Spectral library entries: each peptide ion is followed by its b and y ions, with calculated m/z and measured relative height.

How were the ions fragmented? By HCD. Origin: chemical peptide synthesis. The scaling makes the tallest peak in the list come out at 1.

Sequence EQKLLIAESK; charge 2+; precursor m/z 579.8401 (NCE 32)
	"147.113","0.27" "y1"
	"234.145","1.00" "y2"
	"258.108","0.18" "b2"
	"363.187","0.19" "y3"
	"386.203","0.03" "b3"
	"434.225","0.74" "y4"
	"451.289","0.19" "y8^2"
	"463.271","0.20" "b8^2"
	"499.287","0.16" "b4"
	"515.319","0.04" "y9^2"
	"547.309","0.61" "y5"
	"612.372","0.06" "b5"
	"660.393","0.88" "y6"
	"725.456","0.02" "b6"
	"773.477","0.70" "y7"
	"796.493","0.02" "b7"
	"901.572","0.47" "y8"
	"925.535","0.02" "b8"
	"1012.567","0.02" "b9"

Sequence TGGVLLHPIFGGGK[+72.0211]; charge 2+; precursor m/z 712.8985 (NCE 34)
	"110.071","0.12" "H immonium"
	"159.076","0.03" "b2"
	"216.098","0.01" "b3"
	"219.134","0.01" "y1"
	"276.155","0.04" "y2"
	"315.166","1.00" "b4"
	"428.250","0.02" "b5"
	"884.462","0.01" "y8"

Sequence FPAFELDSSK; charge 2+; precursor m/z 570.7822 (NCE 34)
	"147.113","0.24" "y1"
	"234.145","0.07" "y2"
	"245.128","0.28" "b2"
	"316.166","0.16" "b3"
	"321.177","0.33" "y3"
	"436.204","0.21" "y4"
	"448.722","0.21" "y8^2"
	"497.248","0.57" "y9^2"
	"549.288","0.32" "y5"
	"592.277","0.03" "b5"
	"678.330","0.31" "y6"
	"825.399","0.83" "y7"
	"896.436","1.00" "y8"
	"993.489","0.21" "y9"

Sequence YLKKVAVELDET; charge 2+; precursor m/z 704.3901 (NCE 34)
	"120.066","0.84" "y1"
	"277.155","0.58" "b2"
	"364.135","0.16" "y3"
	"401.763","0.09" "b7^2"
	"405.250","0.16" "b3"
	"466.284","0.24" "b8^2"
	"477.219","0.07" "y4"
	"522.826","0.16" "b9^2"
	"533.345","0.36" "b4"
	"580.340","1.00" "b10^2"
	"632.413","0.71" "b5"
	"644.861","0.18" "b11^2"
	"703.450","0.60" "b6"
	"802.519","0.78" "b7"
	"931.561","0.64" "b8"
	"1003.531","0.11" "y9"
	"1044.645","0.22" "b9"
	"1131.626","0.20" "y10"
	"1159.672","0.33" "b10"

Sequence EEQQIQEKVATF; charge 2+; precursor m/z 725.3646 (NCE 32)
	"166.086","0.72" "y1"
	"259.092","0.19" "b2"
	"267.134","1.00" "y2"
	"338.171","0.07" "y3"
	"387.151","0.26" "b3"
	"507.249","0.04" "b8^2"
	"515.210","0.43" "b4"
	"556.783","0.03" "b9^2"
	"565.334","0.28" "y5"
	"628.294","0.30" "b5"
	"694.377","0.25" "y6"
	"756.352","0.07" "b6"
	"822.436","0.35" "y7"
	"885.395","0.18" "b7"
	"935.520","0.21" "y8"
	"1013.490","0.07" "b8"
	"1063.578","0.06" "y9"
	"1112.558","0.17" "b9"
	"1183.595","0.14" "b10"

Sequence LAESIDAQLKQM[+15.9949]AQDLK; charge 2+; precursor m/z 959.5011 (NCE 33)
	"147.113","0.61" "y1"
	"185.128","1.00" "b2"
	"260.197","0.94" "y2"
	"314.171","0.39" "b3"
	"375.224","0.52" "y3"
	"401.203","0.61" "b4"
	"503.282","0.21" "y4"
	"574.320","0.33" "y5"
	"629.314","0.18" "b6"
	"645.348","0.21" "y11^2"
	"700.351","0.15" "b7"
	"721.355","0.24" "y6"
	"759.403","0.15" "y13^2"
	"849.413","0.33" "y7"
	"941.494","0.33" "b9"
	"977.508","0.42" "y8"
	"1090.593","0.33" "y9"
	"1197.647","0.21" "b11"
	"1289.688","0.27" "y11"
	"1404.715","0.58" "y12"
	"1517.799","0.15" "y13"

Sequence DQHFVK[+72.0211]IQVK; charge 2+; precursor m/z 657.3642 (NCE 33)
	"147.113","0.70" "y1"
	"244.093","0.15" "b2"
	"246.181","0.57" "y2"
	"374.240","0.18" "y3"
	"381.152","0.68" "b3"
	"414.206","0.20" "b6^2"
	"487.324","0.28" "y4"
	"528.220","0.33" "b4"
	"535.821","0.84" "y8^2"
	"584.311","0.14" "b9^2"
	"627.289","0.26" "b5"
	"687.440","0.40" "y5"
	"786.508","0.71" "y6"
	"827.405","0.48" "b6"
	"933.577","1.00" "y7"
	"940.489","0.26" "b7"
	"1068.547","0.18" "b8"
	"1070.636","0.32" "y8"

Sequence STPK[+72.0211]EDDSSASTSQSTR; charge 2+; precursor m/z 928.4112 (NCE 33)
	"175.119","1.00" "y1"
	"363.199","0.10" "y3"
	"491.257","0.13" "y4"
	"578.289","0.13" "y5"
	"679.337","0.19" "y6"
	"766.369","0.15" "y7"
	"834.371","0.65" "y15^2"
	"837.406","0.20" "y8"
	"924.438","0.37" "y9"
	"1011.470","0.46" "y10"
	"1126.497","0.32" "y11"
	"1241.524","0.55" "y12"
	"1370.567","0.72" "y13"
	"1667.735","0.14" "y15"